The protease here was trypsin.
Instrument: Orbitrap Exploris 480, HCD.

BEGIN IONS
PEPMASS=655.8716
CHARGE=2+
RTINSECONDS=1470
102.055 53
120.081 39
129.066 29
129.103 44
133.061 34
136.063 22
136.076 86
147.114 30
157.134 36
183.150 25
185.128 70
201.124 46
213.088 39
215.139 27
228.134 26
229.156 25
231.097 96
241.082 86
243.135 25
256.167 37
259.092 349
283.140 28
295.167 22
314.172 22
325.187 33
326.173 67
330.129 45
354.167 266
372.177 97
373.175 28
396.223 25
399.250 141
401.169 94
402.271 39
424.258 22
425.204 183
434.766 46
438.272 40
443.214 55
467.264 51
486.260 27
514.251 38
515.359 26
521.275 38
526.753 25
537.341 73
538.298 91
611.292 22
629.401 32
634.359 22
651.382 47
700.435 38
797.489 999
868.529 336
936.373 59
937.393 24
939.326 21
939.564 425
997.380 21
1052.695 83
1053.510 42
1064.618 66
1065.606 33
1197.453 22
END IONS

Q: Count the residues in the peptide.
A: Its length is 13 residues.

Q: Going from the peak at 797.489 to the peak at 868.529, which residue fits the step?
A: The observed gap, 71.040, agrees with the residue mass of alanine (A), 71.037.

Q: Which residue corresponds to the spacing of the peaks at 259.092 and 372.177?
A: A gap of 113.085 fits leucine or isoleucine (L/I), residue mass 113.084.

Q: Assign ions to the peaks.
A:
147.114 y1
402.271 y4
515.359 y5
629.401 y6
700.435 y7
797.489 y8
399.250 y8^2
868.529 y9
434.766 y9^2
939.564 y10
259.092 b2
372.177 b3
443.214 b4
514.251 b5
129.103 y1-H2O
241.082 b2-H2O
354.167 b3-H2O
425.204 b4-H2O
102.055 a1
231.097 a2
486.260 a5
157.134 internal IA-CO
185.128 internal IA
215.139 internal EI-CO
228.134 internal NL
243.135 internal EI
256.167 internal IAA
283.140 internal PAN
314.172 internal EIA
396.223 internal PANL
467.264 internal PANLA
538.298 internal PANLAA

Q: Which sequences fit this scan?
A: EEIAAPANLAALK - high

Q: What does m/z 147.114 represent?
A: The peak at m/z 147.114 belongs to y1, i.e. the last residue (K), charge 1+.

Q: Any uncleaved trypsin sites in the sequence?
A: No, none.

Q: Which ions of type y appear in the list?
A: y1, y4, y5, y6, y7, y8, y9 and y10.